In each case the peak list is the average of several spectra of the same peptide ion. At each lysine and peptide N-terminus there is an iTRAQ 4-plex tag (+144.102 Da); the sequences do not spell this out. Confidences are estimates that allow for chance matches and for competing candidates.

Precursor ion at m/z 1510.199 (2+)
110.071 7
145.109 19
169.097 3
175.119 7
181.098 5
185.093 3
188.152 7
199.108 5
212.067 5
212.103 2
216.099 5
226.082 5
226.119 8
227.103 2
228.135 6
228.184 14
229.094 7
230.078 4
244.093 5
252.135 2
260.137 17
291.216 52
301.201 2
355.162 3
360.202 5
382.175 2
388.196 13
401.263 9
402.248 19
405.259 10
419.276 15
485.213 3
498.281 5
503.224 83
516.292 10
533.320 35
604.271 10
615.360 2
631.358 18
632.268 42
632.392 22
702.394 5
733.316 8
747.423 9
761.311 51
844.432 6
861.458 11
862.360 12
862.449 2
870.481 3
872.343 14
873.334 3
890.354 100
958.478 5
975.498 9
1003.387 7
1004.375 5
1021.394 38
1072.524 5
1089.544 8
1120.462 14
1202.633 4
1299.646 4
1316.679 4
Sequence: DQDEEEMVGQNGNINLNNNDVNQK 0.99
Modifications: only the fixed ones | Theoretical neutral mass: 3018.3829 Da | Explained intensity: 85% | Residues whose order the peaks leave open: G9-I14
Annotated peaks:
* 291.216 = y1 +K
* 419.276 = y2 +Q
* 533.320 = y3 +N
* 632.392 = y4 +V
* 747.423 = y5 +D
* 861.458 = y6 +N
* 975.498 = y7 +N
* 1089.544 = y8 +N
* 1202.633 = y9 +L
* 1316.679 = y10 +N
* 260.137 = b1 +D
* 388.196 = b2 +Q
* 503.224 = b3 +D
* 632.268 = b4 +E
* 761.311 = b5 +E
* 890.354 = b6 +E
* 1021.394 = b7 +M
* 1120.462 = b8 +V
* 401.263 = y2-H2O
* 402.248 = y2-NH3
* 516.292 = y3-NH3
* 615.360 = y4-NH3
* 844.432 = y6-NH3
* 958.478 = y7-NH3
* 1072.524 = y8-NH3
* 1299.646 = y10-NH3
* 485.213 = b3-H2O
* 872.343 = b6-H2O
* 873.334 = b6-NH3
* 1003.387 = b7-H2O
* 1004.375 = b7-NH3
* 360.202 = a2
* 604.271 = a4
* 733.316 = a5
* 862.360 = a6
* 216.099 = int QD-CO
* 228.135 = int NI
* 229.094 = int NN
* 230.078 = int ND
* 244.093 = int QD
* 145.109 = whole tag
* 862.449 = y6 13C

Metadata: The sample under study is from Plasmodium falciparum. Peptides were fragmented with HCD.